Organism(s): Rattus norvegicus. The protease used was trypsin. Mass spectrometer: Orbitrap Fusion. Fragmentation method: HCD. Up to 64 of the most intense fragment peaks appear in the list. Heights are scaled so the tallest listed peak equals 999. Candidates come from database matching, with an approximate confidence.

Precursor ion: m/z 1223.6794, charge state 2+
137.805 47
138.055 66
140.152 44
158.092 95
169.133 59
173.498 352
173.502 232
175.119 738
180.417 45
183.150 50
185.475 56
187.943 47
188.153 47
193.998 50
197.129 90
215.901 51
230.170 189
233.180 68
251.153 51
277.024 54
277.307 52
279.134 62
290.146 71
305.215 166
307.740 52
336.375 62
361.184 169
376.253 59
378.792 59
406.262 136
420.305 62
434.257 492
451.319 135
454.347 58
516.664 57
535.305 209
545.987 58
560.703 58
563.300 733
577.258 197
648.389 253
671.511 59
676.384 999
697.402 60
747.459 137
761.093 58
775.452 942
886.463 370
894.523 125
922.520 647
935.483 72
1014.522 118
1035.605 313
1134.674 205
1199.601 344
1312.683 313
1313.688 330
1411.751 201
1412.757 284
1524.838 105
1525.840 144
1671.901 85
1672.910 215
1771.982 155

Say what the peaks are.
175.119 is y1; 290.146 is y2; 361.184 is y3; 577.258 is y5; 886.463 is y8; 1014.522 is y9; 1199.601 is y11; 1312.683 is y12; 1411.751 is y13; 1524.838 is y14; 1671.901 is y15; 434.257 is b1; 563.300 is b2; 676.384 is b3; 775.452 is b4; 922.520 is b5; 1035.605 is b6; 1134.674 is b7; 158.092 is y1-NH3; 406.262 is a1; 535.305 is a2; 648.389 is a3; 747.459 is a4; 894.523 is a5; 169.133 is PV-CO internal; 197.129 is PV internal; 305.215 is intact tag; 1313.688 is y12 iso1; 1412.757 is y13 iso1; 1525.840 is y14 iso1

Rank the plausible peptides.
1. (tmtpro)-EELVFLVLGQQPVISEADR 99%